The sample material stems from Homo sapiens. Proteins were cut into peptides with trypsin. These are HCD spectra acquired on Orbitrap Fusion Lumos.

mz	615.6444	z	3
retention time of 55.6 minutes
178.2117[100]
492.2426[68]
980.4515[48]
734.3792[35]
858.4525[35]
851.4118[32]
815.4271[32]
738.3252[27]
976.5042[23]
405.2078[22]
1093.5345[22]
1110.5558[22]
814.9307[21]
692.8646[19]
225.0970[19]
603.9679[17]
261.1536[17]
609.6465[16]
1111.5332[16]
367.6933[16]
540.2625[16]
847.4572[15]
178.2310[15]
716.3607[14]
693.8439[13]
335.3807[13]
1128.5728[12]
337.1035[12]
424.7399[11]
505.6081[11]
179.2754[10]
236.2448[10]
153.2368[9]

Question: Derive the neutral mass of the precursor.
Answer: 1843.911 Da, i.e. (m/z − 1.00728) × 3.

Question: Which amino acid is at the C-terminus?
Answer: Lysine [K].

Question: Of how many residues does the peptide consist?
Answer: Its length is 16 residues.

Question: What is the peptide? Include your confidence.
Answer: ESLMSHAIELK(gg)SGSNK (prob. 99%)

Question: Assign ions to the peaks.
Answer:
- 225.0970: SH internal
- 261.1536: y2
- 367.6933: y6 2+
- 405.2078: y4
- 492.2426: y5
- 609.6465: parent-H2O 3+
- 692.8646: y12 2+
- 716.3607: y6-H2O
- 734.3792: y6
- 738.3252: b7-H2O
- 814.9307: y14 2+
- 815.4271: y14 2+ isotope
- 847.4572: y7
- 851.4118: b8-H2O
- 858.4525: y15 2+
- 976.5042: y8
- 980.4515: b9-H2O
- 1093.5345: b10-H2O
- 1111.5332: b10

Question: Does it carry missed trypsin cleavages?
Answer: No, none.

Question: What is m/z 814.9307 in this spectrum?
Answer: mz=814.9307; ion=y14 2+; description=the last 14 residues (LMSHAIELKSGSNK), charge 2+